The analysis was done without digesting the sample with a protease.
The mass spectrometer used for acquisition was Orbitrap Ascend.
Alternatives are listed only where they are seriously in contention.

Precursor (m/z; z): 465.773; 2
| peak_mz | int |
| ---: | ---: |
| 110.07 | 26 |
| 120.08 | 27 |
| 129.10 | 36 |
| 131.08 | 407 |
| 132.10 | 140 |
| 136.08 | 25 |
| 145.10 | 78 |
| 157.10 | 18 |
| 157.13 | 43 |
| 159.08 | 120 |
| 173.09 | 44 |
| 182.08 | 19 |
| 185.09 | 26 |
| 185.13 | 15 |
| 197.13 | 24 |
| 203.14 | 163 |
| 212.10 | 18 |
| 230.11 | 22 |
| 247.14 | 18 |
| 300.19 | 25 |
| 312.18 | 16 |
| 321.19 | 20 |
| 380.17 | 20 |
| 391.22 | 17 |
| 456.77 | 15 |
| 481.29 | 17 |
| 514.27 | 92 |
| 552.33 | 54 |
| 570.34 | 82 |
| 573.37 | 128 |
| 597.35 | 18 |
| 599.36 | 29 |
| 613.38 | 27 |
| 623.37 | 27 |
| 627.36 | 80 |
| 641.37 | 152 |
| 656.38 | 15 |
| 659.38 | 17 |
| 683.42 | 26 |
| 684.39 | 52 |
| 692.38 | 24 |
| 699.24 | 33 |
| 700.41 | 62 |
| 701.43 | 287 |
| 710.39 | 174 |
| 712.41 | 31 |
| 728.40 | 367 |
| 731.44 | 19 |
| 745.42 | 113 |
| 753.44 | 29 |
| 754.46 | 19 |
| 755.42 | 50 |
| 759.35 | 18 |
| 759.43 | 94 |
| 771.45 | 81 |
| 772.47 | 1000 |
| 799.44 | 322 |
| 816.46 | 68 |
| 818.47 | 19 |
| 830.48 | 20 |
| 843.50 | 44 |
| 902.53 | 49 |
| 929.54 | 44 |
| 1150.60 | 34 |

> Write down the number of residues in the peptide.
Residues: 9.

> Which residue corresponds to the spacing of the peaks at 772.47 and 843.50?
Observed difference: 71.03. Matching residue: alanine (A). Residue mass: 71.04.

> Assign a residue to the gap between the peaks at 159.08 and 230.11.
Gap: 71.03 | Match: alanine (A) | Residue mass: 71.04

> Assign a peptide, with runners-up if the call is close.
1. SAAQRLTAL, firm

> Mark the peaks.
* 772.47 = y_7+
* 131.08 = a_2+
* 728.40 = b_7+
* 799.44 = b_8+
* 701.43 = y_6+
* 710.39 = b_7-H2O+
* 203.14 = y_2+
* 132.10 = y_1+
* 573.37 = y_5+
* 159.08 = b_2+
* 514.27 = b_5+
* 771.45 = a_8+
* 627.36 = b_6+
* 145.10 = int(TA-CO)
* 700.41 = a_7+
* 173.09 = int(TA)
* 843.50 = y_8+
* 599.36 = a_6+
* 683.42 = y_6-H2O+
* 230.11 = b_3+
* 754.46 = y_7-H2O+
* 212.10 = b_3-H2O+
* 391.22 = b_8-H2O++
* 456.77 = parent-H2O++
* 185.13 = y_2-H2O+

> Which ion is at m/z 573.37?
At m/z 573.37: y_5+, corresponding to the last 5 residues (RLTAL), charge 1+.

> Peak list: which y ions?
y1, y2, y5, y6, y7 and y8.

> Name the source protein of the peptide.
CCR4-NOT transcription complex subunit 11 (CNOT11, Q9UKZ1), residues 120 to 128.